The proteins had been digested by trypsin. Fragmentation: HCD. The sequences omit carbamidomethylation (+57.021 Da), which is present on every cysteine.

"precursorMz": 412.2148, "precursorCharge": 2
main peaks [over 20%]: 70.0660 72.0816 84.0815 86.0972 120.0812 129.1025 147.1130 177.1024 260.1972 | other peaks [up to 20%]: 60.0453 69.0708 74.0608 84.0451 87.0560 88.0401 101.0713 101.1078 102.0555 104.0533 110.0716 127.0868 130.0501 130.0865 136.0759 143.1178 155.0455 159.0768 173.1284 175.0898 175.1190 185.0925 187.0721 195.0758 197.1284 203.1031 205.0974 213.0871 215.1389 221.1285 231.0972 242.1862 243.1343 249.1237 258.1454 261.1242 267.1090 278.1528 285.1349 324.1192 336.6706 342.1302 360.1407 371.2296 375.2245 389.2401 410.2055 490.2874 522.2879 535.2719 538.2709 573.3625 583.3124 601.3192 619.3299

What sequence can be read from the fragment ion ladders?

The precursor at m/z 412.2148 with charge 2+ has a neutral mass of 822.415 Da.

y series, read from the C-terminus, beginning at water plus a proton (19.018):
y1 147.1130: +128.0952 = K
y2 260.1972: +113.0842 = L/I
y3 389.2401: +129.0429 = E
y4 490.2874: +101.0473 = T
y5 619.3299: +129.0425 = E
MH+ minus the last y ion: 204.09 = a gap (could be F + G, in either order)

Combined: {204.09}ETELK. These steps give only the mass of each gap. L = Leu or Ile.

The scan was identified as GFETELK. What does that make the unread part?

204.09 Da is GF, whose residues add up to 204.090.
Peptide mass: 822.412 Da (calculated).

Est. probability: 98%
Peak assignments: 120.08: immonium F, 177.10: a2, 86.10: immonium L/I, 147.11: y1, 129.10: y1-18, 260.20: y2, 84.08: immonium K-17, 619.33: y5, 102.06: immonium E, 130.09: y1-17, 205.10: b2, 490.29: y4, 84.05: immonium E-18, 601.32: y5-18, 360.14: internal ETE, 342.13: internal ETE-18, 74.06: immonium T, 231.10: internal ET, 213.09: internal ET-18, 215.14: internal EL-28, 371.23: y3-18, 242.19: y2-18, 203.10: internal ET-28, 101.11: immonium K, 389.24: y3, 243.13: internal EL